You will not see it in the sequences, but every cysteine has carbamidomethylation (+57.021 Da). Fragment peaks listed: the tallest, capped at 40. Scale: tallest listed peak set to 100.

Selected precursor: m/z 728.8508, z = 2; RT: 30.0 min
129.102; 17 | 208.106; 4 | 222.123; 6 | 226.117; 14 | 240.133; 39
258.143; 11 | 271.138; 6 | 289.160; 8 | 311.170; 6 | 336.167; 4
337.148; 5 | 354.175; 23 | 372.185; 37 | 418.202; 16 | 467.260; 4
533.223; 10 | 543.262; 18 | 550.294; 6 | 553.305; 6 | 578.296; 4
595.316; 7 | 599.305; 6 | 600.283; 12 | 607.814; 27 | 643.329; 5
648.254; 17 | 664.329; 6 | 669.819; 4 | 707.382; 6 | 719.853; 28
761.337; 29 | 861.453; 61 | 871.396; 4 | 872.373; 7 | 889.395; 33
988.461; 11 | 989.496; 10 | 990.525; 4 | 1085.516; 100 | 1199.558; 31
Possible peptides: {"EKNPVQLDDEGGR": 0.99}
Modifications: none
Elemental formula: C59H97N19O24
Calculated monoisotopic mass: 1455.6954 Da
Precursor mass error: -5.7 ppm
Measured neutral mass: 1455.687 Da
Order not fixed by the main ion series: G11-R13
What each peak is:
b(2)-H2O: 240.133
b(2): 258.143
y(3): 289.160
int(NPV): 311.170
b(3)-H2O: 354.175
b(3): 372.185
y(4): 418.202
y(5): 533.223
y(10)^2: 543.262
b(5)-H2O: 550.294
y(11)^2: 600.283
y(6): 648.254
y(12)^2: 664.329
y(7): 761.337
y(8)-NH3: 872.373
y(8): 889.395
y(9): 988.461
y(10): 1085.516
y(11): 1199.558

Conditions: This sample is of Homo sapiens origin. Proteins were proteolysed with trypsin. The fragmentation method was HCD.